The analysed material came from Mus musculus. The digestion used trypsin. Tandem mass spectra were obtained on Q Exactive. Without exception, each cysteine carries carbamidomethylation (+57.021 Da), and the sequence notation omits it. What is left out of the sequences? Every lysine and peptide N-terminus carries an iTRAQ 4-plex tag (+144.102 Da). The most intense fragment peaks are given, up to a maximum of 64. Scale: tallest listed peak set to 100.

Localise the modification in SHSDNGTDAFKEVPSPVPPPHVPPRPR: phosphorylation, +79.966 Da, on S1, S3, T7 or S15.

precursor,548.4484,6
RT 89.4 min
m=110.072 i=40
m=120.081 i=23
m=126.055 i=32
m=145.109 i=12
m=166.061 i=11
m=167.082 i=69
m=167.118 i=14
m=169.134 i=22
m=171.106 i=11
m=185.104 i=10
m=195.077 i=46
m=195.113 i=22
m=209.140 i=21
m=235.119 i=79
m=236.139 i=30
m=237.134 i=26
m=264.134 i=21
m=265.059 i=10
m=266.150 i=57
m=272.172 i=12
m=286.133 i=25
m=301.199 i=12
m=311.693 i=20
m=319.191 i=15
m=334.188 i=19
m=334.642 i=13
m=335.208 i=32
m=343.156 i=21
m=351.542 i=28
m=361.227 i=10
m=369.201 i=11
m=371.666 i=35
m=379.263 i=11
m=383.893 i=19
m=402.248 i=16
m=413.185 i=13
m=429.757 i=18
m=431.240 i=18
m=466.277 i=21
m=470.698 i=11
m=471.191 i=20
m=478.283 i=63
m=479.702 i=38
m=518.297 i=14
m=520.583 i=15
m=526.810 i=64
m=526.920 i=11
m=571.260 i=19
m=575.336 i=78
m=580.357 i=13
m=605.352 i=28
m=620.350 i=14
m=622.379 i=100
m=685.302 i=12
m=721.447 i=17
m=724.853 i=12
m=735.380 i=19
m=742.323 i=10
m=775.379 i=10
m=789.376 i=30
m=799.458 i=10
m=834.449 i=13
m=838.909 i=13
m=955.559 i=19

SHSDNGTDAFKEVPS(ph)PVPPPHVPPRPR, modified at S15. Looking at b8++ at 479.702, b12++ at 789.376 and b13++ at 838.909, the match is with S15, not with T7. The ions b6++ at 371.666, b8++ at 479.702 and b12++ at 789.376 fit S15 and not S3. The ions b6++ at 371.666, b8++ at 479.702 and b12++ at 789.376 fit S15 and not S1.

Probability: 0.98
Peak labels:
y2 272.17
y5 622.38
y5++ 311.69
y6 721.45
y6++ 361.23
y7++ 429.76
y8 955.56
y8++ 478.28
y8+++ 319.19
y9++ 526.81
y9+++ 351.54
y10++ 575.34
y10+++ 383.89
b2 369.20
b2++ 185.10
b4 571.26
b4++ 286.13
b5 685.30
b5++ 343.16
b6 742.32
b6++ 371.67
b8++ 479.70
b11++ 724.85
b12++ 789.38
b13++ 838.91
y5-NH3 605.35
y9-NH3++ 518.30
b5-NH3++ 334.64
b7-H2O++ 413.19
b8-H2O++ 470.70
b8-NH3++ 471.19
internal PP-CO 167.12
internal PP 195.11
internal HV-CO 209.14
internal PH 235.12
internal HV 237.13
internal PS(ph) 265.06
internal PHV 334.19
internal KE 402.25
internal PPHV 431.24
internal AFKE 620.35
H immonium 110.07
F immonium 120.08
whole tag 145.11